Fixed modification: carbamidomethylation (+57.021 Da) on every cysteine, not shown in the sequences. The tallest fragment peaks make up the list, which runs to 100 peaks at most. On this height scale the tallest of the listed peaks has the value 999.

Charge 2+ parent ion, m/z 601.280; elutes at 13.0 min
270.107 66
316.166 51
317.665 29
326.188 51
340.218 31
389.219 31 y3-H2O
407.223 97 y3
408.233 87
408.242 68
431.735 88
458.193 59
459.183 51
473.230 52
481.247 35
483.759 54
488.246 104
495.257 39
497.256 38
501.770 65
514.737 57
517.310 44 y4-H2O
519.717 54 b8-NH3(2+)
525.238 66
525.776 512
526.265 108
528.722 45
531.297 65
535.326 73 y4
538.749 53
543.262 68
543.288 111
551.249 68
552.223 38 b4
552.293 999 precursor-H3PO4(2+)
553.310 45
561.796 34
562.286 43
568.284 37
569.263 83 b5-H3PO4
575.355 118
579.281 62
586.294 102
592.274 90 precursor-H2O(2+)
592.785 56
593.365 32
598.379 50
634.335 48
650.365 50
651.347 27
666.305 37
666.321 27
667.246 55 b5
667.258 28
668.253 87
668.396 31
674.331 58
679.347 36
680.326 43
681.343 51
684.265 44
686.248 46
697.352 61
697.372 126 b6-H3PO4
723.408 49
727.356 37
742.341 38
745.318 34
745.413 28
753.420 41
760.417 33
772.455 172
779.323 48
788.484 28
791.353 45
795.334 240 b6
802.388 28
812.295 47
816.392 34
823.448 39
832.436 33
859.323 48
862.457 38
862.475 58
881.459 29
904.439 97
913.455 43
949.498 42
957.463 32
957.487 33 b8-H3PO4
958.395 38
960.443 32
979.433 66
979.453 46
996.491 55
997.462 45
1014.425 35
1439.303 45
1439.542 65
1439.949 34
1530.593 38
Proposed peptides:
1) RS[Phospho]LDDKPYK - 95%
Mods: phosphorylation on S2; Molecular formula: C49H81N14O19P; Calculated monoisotopic mass: 1200.5540 Da; Share of listed intensity explained: 28%; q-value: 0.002; From protein: Zinc finger protein 22 (ZNF22, P17026); Species: Homo sapiens; Order taken from the database: R1-D4, P7-K9

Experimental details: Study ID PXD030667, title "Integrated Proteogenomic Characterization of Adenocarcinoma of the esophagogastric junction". The material is from Homo sapiens. Proteins were subjected to digestion with trypsin. The experiment used autoflex as its mass spectrometer.